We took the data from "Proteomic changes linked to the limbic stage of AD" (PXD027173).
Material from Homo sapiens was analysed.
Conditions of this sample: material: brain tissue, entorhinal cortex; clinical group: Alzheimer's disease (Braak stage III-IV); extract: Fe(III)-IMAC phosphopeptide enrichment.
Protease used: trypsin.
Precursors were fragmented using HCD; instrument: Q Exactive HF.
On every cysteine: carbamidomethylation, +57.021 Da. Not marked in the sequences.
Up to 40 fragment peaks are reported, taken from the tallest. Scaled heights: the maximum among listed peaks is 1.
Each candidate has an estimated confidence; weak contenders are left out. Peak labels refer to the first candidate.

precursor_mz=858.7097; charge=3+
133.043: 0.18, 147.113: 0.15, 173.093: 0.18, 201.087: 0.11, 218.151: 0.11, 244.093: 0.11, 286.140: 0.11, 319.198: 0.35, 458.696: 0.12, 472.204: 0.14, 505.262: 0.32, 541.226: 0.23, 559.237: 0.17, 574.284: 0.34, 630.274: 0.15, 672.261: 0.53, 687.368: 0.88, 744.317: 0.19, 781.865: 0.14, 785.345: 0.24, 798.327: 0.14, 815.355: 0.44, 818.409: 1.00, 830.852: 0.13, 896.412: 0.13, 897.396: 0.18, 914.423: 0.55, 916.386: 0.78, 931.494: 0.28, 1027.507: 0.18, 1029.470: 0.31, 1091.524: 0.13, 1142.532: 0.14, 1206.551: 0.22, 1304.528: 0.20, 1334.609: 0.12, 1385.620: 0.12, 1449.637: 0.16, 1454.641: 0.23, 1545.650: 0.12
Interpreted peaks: 147.113 (y(1)+) | 218.151 (y(2)+) | 319.198 (y(3)+) | 505.262 (y(5)+) | 672.261 (y(6)+) | 785.345 (y(7)+) | 916.386 (y(8)+) | 458.696 (y(8)++) | 1029.470 (y(9)+) | 1304.528 (y(11)+) | 830.852 (y(15)++) | 201.087 (b(2)+) | 559.237 (b(6)+) | 630.274 (b(7)+) | 744.317 (b(8)+) | 815.355 (b(9)+) | 914.423 (b(10)+) | 1027.507 (b(11)+) | 1142.532 (b(12)+) | 1385.620 (b(15)+) | 1545.650 (b(16)+) | 574.284 (y(6)-H3PO4+) | 687.368 (y(7)-H3PO4+) | 818.409 (y(8)-H3PO4+) | 931.494 (y(9)-H3PO4+) | 1091.524 (y(10)-H3PO4+) | 1206.551 (y(11)-H3PO4+) | 1334.609 (y(13)-H3PO4+) | 1449.637 (y(14)-H3PO4+) | 781.865 (y(15)-H3PO4++) | 541.226 (b(6)-H2O+) | 798.327 (b(9)-NH3+) | 896.412 (b(10)-H2O+) | 897.396 (b(10)-NH3+) | 173.093 (a(2)+) | 244.093 (int. DGA) | 286.140 (int. DVA) | 133.043 (imm(C(cam)))
Proposed peptide: AEGSDVANAVLDGADCIMLS(ph)GETAK, 99%
Monoisotopic mass: 2573.1027 Da
Mass error: +1.8 ppm
Intensity explained: 96%
Cleavages seen: 18 of 24
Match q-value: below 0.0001
Organism: Homo sapiens
Observed mass: 2573.107 Da
Order not shown by the fragments: A1-E2, G3-V6, G13-A14, G21-E22